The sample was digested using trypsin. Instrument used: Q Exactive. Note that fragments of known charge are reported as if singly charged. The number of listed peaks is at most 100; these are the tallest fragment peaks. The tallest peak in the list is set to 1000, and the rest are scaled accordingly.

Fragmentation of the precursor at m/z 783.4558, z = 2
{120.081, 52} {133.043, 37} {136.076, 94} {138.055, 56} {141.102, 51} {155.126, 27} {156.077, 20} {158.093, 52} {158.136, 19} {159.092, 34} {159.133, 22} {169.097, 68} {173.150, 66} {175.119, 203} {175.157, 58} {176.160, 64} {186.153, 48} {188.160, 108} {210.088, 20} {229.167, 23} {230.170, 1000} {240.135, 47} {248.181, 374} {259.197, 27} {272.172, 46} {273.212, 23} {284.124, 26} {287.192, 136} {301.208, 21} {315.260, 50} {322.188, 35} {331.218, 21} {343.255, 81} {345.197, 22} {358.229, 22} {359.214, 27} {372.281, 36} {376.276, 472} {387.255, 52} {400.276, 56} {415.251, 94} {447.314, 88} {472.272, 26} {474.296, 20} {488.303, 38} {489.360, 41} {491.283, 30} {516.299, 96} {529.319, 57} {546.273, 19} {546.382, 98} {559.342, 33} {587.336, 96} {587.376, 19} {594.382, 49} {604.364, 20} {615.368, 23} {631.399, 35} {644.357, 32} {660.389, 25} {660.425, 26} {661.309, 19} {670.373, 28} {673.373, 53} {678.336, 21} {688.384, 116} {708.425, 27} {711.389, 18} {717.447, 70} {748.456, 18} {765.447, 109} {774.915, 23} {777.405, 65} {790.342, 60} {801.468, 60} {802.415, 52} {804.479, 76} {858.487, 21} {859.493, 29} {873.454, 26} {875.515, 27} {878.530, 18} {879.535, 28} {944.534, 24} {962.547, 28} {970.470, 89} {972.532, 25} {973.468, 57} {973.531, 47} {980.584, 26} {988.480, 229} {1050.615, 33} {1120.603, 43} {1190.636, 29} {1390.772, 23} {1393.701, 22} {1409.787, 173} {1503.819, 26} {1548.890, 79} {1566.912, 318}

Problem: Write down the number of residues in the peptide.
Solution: It has 11 residues.

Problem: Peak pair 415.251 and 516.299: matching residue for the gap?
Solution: Observed 101.048, residue mass 101.048, matched to threonine (T).

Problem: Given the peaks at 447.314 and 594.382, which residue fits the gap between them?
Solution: They sit 147.068 apart, and that matches phenylalanine (F) (residue mass 147.068).

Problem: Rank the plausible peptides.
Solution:
1. [+229.1629]-GQTATLGNFAK[+229.1629] [99%]

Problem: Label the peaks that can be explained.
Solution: [(120.08, "Imm-F"), (230.17, "intact tag"), (259.20, "a1"), (287.19, "b1"), (376.28, "y1"), (387.26, "a2"), (415.25, "b2"), (447.31, "y2"), (488.30, "a3"), (516.30, "b3"), (559.34, "a4"), (587.34, "b4"), (594.38, "y3"), (660.39, "a5"), (670.37, "b5-H2O"), (688.38, "b5"), (708.43, "y4"), (765.45, "y5"), (801.47, "b6"), (858.49, "b7"), (878.53, "y6"), (944.53, "a8"), (962.55, "y7-NH3"), (972.53, "b8"), (1050.62, "y8"), (1190.64, "b10")]

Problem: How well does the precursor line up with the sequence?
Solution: The error is -0.5 ppm, given a calculated m/z of 783.4562.

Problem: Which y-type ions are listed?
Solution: y1, y2, y3, y4, y5, y6 and y8.

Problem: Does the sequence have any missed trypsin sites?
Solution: No, none.

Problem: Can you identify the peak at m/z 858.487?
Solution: m/z 858.487 is b7: the first 7 residues (GQTATLG), charge 1+.